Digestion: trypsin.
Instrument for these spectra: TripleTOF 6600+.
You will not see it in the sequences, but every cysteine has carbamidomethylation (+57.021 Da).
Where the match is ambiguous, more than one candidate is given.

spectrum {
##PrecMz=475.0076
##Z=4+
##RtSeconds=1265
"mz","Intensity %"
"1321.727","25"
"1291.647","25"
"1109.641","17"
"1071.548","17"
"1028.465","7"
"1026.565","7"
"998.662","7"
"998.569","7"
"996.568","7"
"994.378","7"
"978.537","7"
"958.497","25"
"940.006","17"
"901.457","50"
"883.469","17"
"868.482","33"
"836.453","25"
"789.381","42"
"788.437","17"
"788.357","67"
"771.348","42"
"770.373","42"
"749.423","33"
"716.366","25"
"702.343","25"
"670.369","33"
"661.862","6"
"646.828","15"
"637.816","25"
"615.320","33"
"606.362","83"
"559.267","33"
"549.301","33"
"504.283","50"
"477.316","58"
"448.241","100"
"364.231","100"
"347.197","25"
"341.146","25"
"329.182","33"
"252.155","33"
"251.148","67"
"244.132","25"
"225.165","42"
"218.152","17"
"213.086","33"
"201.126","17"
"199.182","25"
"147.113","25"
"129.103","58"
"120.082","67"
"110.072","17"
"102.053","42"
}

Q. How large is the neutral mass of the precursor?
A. By the relation M = (m/z − 1.00728) × 4, M is 1896.001 Da.

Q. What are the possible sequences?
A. IHIIEFDKIPDQTEAK (high)

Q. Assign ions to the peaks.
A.
y_1 147.113
y_2 218.152
y_3 347.197
y_4 448.241
y_8 901.457
y_11 1291.647
b_2 251.148
b_3 364.231
b_4 477.316
b_5 606.362
b_8 996.568
b_9 1109.641
b_11 1321.727
y_1-H2O 129.103
y_2-NH3 201.126
y_3-H2O 329.182
y_5-NH3 559.267
y_7-H2O 770.373
y_7-NH3 771.348
y_8-H2O 883.469
y_11-NH3++ 637.816
y_12-NH3++ 702.343
b_8-H2O 978.537
int(PD) 213.086
int(DK) 244.132
int(PDQ) 341.146
int(FDKI) 504.283
immonium H 110.072
immonium F 120.082

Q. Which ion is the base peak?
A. m/z 364.231 is labelled b_3, which refers to the first 3 residues (IHI), charge 1+.

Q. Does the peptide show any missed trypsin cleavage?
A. It contains 1, located after K8.

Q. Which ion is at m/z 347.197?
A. m/z 347.197 is identified as y_3, representing the last 3 residues (EAK), charge 1+.